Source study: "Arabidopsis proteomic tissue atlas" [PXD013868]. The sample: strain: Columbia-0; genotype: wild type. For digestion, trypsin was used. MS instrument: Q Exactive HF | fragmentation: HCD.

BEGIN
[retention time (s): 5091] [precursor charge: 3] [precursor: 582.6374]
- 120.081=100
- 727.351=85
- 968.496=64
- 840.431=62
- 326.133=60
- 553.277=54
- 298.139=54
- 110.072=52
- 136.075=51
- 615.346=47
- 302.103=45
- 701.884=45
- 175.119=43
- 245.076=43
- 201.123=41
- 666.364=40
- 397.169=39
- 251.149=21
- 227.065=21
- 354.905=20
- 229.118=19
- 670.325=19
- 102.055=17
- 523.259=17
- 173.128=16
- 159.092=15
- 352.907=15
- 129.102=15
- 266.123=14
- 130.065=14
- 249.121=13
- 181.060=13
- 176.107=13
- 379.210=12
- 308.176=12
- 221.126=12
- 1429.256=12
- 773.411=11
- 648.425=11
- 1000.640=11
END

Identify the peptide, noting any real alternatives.
EDVALLHQIGFNAYR (confidence 99%)

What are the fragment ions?
a1 (102.055) | Imm-H (110.072) | Imm-F (120.081) | Imm-Y (136.075) | y1 (175.119) | b2-H2O (227.065) | b2 (245.076) | int. LH (251.149) | int. HQ (266.123) | b3-H2O (326.133) | int. LHQ (379.210) | b4-H2O (397.169) | y4 (523.259) | y9++ (553.277) | y11++ (666.364) | y5 (670.325) | y12++ (701.884) | y6 (727.351) | y7 (840.431) | y8 (968.496)

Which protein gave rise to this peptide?
Beta-glucosidase 15 (BGLU15, O64879), residues 94 to 108 (other genes whose proteins hold it: 2).

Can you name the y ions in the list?
y1, y4, y5, y6, y7, y8, y9, y11 and y12.

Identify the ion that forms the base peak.
m/z 120.081 is due to Imm-F, that is, the immonium ion of phenylalanine.

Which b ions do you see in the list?
b2.